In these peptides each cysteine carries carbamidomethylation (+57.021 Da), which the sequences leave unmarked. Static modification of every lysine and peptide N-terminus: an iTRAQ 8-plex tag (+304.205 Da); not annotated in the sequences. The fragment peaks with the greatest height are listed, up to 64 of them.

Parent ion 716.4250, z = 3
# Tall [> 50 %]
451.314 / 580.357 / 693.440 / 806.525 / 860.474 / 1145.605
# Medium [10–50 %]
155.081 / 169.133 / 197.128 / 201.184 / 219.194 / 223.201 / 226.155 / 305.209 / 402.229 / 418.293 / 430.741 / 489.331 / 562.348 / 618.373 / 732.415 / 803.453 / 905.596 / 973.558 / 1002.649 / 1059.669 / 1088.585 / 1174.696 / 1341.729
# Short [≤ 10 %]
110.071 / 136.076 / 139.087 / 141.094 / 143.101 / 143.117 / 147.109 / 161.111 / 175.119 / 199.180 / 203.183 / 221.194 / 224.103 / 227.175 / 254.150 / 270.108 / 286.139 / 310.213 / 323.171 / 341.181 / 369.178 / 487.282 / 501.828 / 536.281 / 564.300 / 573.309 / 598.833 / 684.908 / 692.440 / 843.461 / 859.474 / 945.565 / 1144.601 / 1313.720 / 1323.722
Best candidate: IAENAGIN(deam)GPVIIEK
Estimated confidence: 99%
Alternatives: none
Modified residues: deamidation on N8
Calculated mass: 2146.2459 Da
Mass error: +3.4 ppm
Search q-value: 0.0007
Protein: Chaperonin GroEL, chloroplastic (groEL, A0T0H6)
Protein's organism: Phaeodactylum tricornutum
Measured neutral mass: 2146.253 Da
Residues the ladder does not order: none
Fragment ions: 693.440: y3 | 1145.605: b9 | 580.357: y2 | 860.474: b6 | 451.314: y1 | 806.525: y4 | 169.133: int PV-CO | 418.293: b1 | 973.558: b7 | 1088.585: b8 | 732.415: b4 | 803.453: b5 | 197.128: int PV | 1341.729: b11 | 489.331: b2 | 618.373: b3 | 1174.696: y8 | 305.209: cleaved tag | 1002.649: y6 | 155.081: int GP | 562.348: y2-H2O | 905.596: y5 | 1059.669: y7 | 254.150: int GPV | 501.828: y6++ | 369.178: int N(deam)GPV | 310.213: int PVI | 199.180: int II-CO | 286.139: int GIN(deam) | 270.108: int N(deam)GP | 945.565: a7 | 1323.722: b11-H2O | 227.175: int II

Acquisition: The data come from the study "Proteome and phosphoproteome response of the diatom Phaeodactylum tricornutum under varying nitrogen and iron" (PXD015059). The biological material was derived from Phaeodactylum tricornutum. Conditions of this sample: material: cells. enzyme=trypsin. Which instrument? LTQ Orbitrap Velos.